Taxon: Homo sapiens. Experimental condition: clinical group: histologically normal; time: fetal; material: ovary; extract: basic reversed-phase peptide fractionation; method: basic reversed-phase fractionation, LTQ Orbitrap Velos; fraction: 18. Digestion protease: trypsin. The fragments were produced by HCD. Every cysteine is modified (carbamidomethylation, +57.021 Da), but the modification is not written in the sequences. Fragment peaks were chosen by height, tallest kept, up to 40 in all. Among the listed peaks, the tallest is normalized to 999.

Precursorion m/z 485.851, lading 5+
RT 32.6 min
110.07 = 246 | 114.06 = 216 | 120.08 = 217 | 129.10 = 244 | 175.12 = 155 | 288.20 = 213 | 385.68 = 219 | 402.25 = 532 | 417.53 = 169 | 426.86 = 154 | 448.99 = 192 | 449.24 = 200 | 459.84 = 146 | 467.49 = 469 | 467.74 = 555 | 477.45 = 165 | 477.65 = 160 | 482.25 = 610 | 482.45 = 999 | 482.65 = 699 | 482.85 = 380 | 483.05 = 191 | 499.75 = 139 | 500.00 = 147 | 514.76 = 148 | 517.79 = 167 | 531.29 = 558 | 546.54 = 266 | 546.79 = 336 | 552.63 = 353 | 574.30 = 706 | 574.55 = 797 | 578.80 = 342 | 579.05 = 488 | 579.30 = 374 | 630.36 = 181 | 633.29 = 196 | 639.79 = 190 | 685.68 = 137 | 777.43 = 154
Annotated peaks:
mz,ion
175.12,y1 +R
288.20,y2 +I
402.25,y3 +N
531.29,y4 +E
630.36,y5 +V
777.43,y6 +F
517.79,y8++ +EK
552.63,y13+++
685.68,y16+++ +FDH
114.06,b1 +[Acetyl]-A
633.29,b5
385.68,b6++ +H
639.79,b10++
426.86,b10+++
482.25,parent-H2O^5
482.45,parent-NH3^5
110.07,immonium H
120.08,immonium F
482.65,parent-NH3^5 M+1
482.85,parent-NH3^5 M+2
483.05,parent-NH3^5 M+3
Suggested sequence: [Acetyl]-AEKFDHLEEHLEKFVENIR, probability 99%
Matched intensity: 53%
Source protein: Mediator of RNA polymerase II transcription subunit 10 (MED10, Q9BTT4)
Position in protein: 2-20
Taxon: Homo sapiens
Neutral mass: 2424.219 Da